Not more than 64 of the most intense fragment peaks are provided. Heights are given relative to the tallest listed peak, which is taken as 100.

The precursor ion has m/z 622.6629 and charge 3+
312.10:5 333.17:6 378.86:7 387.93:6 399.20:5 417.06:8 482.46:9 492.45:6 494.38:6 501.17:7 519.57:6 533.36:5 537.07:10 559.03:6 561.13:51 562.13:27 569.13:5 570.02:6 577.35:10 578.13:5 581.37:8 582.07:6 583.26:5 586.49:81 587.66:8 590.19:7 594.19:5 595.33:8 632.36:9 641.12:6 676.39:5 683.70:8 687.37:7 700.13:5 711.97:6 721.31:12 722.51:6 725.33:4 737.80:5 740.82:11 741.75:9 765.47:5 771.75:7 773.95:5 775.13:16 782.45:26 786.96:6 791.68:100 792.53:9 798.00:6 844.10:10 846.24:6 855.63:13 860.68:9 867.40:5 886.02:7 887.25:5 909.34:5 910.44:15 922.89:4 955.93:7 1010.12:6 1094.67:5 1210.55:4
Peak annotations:
mz,ion
399.20,y3
501.17,b4
595.33,b10-H2O++
683.70,y11++
740.82,y12++
782.45,y13-H2O++
791.68,y13++
855.63,y14++
867.40,b7
Putative IDs:
1. [Carbamidomethyl]-VKTDRPLPENPYHSR, probability 80%

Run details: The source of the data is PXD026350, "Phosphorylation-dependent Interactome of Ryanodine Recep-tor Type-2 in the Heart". The sample under study is from Mus musculus. Conditions of this sample: material: heart ventricle lysate. For digestion, trypsin was used. The measurements used LTQ Orbitrap Discovery as the mass spectrometer and CID for fragmentation. Fragment m/z values are accurate only to about 0.5.